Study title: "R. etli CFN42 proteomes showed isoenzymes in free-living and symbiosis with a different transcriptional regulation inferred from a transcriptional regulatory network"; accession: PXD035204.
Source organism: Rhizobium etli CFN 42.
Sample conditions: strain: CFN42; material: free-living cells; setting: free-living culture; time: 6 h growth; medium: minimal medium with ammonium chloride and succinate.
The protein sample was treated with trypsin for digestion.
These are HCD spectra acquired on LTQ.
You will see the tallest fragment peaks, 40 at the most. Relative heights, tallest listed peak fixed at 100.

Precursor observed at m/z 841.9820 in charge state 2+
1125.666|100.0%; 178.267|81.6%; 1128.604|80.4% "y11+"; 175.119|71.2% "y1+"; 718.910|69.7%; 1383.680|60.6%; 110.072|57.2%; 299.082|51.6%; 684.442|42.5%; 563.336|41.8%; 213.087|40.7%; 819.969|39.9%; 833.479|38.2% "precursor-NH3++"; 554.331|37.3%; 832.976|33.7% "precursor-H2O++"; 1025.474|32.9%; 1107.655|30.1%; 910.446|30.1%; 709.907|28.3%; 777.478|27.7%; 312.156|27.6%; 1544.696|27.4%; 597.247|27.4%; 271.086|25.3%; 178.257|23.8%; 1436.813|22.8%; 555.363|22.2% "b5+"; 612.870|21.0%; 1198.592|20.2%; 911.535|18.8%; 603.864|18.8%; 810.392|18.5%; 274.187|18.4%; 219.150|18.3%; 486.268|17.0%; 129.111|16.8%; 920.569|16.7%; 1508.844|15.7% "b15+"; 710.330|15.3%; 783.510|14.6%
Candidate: VVTVRPGENISTLAAR, probability 60%